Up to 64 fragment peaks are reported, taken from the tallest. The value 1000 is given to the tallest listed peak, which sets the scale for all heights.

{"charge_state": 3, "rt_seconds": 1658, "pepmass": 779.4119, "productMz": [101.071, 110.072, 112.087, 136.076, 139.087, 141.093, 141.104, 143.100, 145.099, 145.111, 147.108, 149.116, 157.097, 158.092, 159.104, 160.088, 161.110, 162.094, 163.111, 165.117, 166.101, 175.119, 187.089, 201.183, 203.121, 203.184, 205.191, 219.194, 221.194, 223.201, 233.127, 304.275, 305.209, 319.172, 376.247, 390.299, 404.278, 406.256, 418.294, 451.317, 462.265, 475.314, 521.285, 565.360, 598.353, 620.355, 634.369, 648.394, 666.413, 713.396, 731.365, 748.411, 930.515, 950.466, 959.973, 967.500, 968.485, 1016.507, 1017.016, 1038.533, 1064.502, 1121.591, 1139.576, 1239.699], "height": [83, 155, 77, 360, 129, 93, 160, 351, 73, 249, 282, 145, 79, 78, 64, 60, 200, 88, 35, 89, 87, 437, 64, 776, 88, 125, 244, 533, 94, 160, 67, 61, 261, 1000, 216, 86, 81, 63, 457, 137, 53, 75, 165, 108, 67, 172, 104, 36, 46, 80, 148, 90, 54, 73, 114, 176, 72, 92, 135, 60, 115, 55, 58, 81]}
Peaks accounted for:
175.119	y1 +R
319.172	y3 +GS
160.088	y3^2
731.365	y7
959.973	y17^2
418.294	b1 +(+304.21)-L
565.360	b2 +F
666.413	b3 +T
930.515	b5 +YT
158.092	y1-17
967.500	y9-17
1038.533	y10-17
1139.576	y11-17
648.394	b3-18
390.299	a1
112.087	imm. R-17
136.076	imm. Y
305.209	intact tag
Proposed peptide: (+304.21)-LFTYTYSTAPRPSIDGSR
ID confidence: 0.90
Molecular formula: C98[13C]7H162N27[15N]O32
Monoisotopic mass: 2335.2115 Da
Precursor mass error: +1.0 ppm
Share of listed intensity explained: 36%
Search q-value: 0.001
Observed mass: 2335.214 Da
Stretches of unproven order: Y4-T5, Y6-R11, P12-D15, G16-S17

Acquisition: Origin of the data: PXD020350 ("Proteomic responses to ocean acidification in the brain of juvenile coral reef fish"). The sample was prepared from Acanthochromis polyacanthus. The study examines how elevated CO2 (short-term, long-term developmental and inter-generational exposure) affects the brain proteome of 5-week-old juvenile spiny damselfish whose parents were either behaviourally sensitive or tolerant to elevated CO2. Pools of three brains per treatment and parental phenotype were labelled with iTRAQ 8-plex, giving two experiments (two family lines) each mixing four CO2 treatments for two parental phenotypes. Conditions of this sample: material: whole brain; time: juvenile, 5 weeks old; extract: protein, tryptic peptides, SCX fractionated; mixed channels: control and elevated CO2 (short-term, long-term, inter-generational) for sensitive and tolerant parental phenotypes. Digestion protease: trypsin. Spectrometer: Q Exactive HF.